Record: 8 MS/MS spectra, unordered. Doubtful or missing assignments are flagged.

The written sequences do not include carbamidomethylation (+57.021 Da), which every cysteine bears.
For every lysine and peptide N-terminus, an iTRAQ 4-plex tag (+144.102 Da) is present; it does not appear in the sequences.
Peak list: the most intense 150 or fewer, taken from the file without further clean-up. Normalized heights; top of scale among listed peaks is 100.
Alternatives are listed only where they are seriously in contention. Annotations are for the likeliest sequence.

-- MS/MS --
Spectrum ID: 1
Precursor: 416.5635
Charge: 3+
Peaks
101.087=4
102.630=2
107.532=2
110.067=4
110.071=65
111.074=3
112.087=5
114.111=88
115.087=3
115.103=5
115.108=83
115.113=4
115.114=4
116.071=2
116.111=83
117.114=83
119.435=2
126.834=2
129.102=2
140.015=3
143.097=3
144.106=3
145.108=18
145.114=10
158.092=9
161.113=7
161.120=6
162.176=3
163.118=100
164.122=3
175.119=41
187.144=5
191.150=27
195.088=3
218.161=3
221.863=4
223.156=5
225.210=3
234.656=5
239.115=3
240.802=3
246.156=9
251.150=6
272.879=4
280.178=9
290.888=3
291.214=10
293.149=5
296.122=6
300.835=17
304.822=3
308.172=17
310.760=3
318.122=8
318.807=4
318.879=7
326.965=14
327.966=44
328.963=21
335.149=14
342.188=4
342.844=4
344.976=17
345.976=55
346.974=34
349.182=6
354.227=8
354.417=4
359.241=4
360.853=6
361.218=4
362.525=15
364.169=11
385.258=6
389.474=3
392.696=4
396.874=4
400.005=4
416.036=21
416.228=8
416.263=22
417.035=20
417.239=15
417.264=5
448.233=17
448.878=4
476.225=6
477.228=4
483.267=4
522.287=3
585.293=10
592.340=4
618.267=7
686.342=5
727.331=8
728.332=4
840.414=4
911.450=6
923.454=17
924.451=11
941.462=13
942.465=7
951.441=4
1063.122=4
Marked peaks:
* 175.119 = y1
* 335.149 = y2
* 448.233 = y3
* 585.293 = y4
* 293.149 = y4++
* 308.172 = b1
* 158.092 = y1-NH3
* 318.122 = y2-NH3
* 280.178 = a1
* 110.071 = imm(H)
* 112.087 = imm(R-NH3)
* 145.108 = tag ion
* 114.111 = tag reporter
* 115.103 = tag reporter
* 115.108 = tag reporter
* 115.113 = tag reporter
* 115.114 = tag reporter
* 116.111 = tag reporter
* 117.114 = tag reporter
* 111.074 = imm(H) iso1
Peptide: YILEHLCR
Confidence: toss-up, 60%
Alternative assignments: other, toss-up, 40%

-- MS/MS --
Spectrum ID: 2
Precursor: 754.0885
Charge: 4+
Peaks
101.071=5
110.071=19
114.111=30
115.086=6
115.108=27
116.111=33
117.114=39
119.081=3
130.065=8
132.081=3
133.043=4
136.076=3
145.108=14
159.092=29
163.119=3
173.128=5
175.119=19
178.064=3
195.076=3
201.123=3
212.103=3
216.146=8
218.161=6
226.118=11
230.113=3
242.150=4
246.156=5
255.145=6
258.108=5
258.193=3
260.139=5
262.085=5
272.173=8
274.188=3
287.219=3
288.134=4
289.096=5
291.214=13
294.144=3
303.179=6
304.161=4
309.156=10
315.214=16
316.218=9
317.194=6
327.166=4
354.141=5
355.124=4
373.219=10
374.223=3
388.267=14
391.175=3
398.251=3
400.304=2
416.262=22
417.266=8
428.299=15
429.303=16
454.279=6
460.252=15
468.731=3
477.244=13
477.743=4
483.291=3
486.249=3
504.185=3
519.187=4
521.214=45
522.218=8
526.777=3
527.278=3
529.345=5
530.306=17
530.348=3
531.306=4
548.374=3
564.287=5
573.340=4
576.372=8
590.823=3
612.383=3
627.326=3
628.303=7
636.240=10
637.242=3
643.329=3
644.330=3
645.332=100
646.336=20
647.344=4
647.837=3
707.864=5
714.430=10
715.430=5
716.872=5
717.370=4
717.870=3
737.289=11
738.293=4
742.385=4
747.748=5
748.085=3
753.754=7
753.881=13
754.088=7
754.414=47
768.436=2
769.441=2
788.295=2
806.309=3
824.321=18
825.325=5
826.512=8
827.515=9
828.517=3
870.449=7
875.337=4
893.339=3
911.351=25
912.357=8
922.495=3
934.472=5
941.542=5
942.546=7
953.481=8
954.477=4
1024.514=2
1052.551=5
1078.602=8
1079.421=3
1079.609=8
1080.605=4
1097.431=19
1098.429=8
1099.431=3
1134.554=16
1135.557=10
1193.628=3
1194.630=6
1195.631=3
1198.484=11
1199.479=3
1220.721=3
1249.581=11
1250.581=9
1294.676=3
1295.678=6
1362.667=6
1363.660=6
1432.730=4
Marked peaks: -
Peptide: not identified

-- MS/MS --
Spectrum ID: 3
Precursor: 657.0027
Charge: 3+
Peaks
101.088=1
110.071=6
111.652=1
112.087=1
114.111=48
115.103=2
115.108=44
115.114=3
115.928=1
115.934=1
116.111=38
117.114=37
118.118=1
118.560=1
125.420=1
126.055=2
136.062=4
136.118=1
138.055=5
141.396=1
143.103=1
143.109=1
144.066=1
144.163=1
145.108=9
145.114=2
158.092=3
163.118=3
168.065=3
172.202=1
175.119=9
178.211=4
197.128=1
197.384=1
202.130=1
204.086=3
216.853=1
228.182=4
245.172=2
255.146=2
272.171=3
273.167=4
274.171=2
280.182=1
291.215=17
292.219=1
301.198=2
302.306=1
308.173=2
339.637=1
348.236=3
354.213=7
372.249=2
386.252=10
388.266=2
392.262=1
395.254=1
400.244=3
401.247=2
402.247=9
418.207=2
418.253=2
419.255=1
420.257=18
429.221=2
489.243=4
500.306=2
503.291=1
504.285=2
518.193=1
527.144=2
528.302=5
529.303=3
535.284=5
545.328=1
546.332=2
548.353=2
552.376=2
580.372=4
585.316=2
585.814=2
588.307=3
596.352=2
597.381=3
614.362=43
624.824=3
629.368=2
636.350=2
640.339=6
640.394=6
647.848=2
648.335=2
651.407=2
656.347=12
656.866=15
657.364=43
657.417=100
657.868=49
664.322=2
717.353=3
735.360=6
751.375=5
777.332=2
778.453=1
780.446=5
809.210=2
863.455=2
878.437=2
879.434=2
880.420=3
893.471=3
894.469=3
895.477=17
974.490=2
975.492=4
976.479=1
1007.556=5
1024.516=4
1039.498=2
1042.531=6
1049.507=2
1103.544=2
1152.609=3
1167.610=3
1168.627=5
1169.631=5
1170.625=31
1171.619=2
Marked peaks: -
Peptide: unidentified

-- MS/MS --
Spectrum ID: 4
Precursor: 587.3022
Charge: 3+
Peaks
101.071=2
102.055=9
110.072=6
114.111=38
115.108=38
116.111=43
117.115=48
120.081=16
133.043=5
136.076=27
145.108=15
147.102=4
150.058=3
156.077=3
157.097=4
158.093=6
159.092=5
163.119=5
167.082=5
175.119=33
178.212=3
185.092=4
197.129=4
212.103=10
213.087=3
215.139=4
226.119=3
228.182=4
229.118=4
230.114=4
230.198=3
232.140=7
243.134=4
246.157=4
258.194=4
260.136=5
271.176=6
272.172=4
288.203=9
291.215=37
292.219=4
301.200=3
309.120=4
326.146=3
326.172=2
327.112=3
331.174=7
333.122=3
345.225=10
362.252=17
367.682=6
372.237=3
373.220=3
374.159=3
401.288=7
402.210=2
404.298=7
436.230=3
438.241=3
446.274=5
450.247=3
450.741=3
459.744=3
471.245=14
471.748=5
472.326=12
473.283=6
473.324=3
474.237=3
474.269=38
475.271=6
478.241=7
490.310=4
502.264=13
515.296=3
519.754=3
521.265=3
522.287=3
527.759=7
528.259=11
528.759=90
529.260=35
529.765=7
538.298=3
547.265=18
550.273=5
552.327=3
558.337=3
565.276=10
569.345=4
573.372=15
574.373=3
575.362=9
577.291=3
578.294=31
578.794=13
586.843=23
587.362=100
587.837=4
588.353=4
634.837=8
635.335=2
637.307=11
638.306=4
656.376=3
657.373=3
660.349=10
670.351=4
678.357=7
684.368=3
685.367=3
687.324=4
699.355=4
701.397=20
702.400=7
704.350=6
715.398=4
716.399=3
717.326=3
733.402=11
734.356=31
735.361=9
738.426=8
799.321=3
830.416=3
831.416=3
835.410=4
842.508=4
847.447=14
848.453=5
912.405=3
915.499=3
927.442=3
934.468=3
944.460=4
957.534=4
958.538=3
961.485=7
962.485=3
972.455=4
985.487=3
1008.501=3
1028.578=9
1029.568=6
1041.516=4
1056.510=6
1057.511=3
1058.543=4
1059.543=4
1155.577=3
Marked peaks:
* 291.215 = y1
* 404.298 = y2
* 575.362 = y4
* 738.426 = y5
* 985.487 = y7
* 331.174 = b2
* 478.241 = b3
* 565.276 = b4
* 678.357 = b5
* 558.337 = y4-NH3
* 547.265 = b4-H2O
* 660.349 = b5-H2O
* 450.247 = a3
* 102.055 = imm(E)
* 120.081 = imm(F)
* 133.043 = imm(C(cam))
* 136.076 = imm(Y)
* 145.108 = tag ion
* 114.111 = tag reporter
* 115.108 = tag reporter
* 116.111 = tag reporter
* 117.115 = tag reporter
* 292.219 = y1 iso1
Peptide: GEFSIPSCYGNIK
Confidence: very likely, 95%
Alternative assignments: nothing close

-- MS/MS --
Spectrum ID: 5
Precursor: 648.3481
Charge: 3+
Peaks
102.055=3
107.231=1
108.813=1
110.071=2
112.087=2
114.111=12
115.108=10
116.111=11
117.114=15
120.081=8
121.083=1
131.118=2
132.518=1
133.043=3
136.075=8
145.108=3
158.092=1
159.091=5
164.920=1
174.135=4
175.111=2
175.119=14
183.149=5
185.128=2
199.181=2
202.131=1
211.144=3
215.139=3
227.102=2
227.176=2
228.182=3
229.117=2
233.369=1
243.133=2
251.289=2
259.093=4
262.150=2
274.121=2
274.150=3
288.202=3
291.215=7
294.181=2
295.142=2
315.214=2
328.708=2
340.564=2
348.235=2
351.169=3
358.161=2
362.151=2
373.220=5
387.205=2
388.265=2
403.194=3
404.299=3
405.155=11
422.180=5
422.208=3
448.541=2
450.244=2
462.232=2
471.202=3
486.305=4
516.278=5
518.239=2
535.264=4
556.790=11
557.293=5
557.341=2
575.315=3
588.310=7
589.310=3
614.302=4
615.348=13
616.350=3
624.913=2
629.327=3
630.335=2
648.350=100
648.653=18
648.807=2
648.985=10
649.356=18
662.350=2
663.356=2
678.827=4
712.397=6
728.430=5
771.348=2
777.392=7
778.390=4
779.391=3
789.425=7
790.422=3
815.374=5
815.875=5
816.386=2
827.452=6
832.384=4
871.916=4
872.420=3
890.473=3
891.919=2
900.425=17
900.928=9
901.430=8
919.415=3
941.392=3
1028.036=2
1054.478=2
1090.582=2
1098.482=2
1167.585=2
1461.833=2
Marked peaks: -
Peptide: unassigned

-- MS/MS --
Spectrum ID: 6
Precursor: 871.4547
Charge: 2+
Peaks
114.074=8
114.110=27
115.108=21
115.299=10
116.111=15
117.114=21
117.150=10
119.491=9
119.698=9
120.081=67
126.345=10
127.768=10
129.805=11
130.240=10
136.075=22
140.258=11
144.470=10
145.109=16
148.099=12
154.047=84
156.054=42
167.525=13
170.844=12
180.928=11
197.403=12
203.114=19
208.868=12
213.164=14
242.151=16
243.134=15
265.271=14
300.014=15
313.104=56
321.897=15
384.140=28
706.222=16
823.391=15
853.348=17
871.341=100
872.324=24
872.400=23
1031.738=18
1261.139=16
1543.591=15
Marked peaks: -
Peptide: no reliable match

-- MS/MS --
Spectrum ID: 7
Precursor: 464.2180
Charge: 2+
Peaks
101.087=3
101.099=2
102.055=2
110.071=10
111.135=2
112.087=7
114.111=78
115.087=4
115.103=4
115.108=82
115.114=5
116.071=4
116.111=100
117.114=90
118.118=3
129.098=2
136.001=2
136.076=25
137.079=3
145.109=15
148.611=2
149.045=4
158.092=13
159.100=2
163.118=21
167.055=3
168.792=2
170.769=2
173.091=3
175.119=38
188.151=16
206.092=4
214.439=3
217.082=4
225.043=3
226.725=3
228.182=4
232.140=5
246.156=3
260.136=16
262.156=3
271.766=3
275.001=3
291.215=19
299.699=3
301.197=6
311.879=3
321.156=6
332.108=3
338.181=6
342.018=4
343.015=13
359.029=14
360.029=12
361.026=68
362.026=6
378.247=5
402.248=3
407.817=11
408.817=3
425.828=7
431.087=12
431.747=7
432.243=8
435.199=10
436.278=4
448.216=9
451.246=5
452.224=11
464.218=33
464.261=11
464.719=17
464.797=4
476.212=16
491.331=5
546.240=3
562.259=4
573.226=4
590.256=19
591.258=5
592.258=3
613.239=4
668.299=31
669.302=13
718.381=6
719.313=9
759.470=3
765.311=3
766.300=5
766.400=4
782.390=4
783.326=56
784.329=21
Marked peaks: -
Peptide: unidentified

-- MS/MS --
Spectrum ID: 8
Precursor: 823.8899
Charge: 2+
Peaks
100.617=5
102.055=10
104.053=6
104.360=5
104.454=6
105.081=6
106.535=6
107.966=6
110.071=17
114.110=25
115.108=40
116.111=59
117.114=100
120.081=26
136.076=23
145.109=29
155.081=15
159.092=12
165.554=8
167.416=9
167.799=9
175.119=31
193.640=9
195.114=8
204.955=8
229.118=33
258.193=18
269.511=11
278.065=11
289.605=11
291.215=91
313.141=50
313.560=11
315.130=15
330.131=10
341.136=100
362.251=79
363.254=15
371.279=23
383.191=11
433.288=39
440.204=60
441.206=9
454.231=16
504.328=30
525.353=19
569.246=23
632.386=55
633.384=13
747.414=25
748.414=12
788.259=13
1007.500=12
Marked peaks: -
Peptide: no reliable match

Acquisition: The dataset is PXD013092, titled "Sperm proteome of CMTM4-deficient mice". Species of origin: Mus musculus. The sample: material: sperm; itraq mix: Cmtm4 knockout and wild type. Digestion protease: trypsin. Note that the instrument was Q Exactive.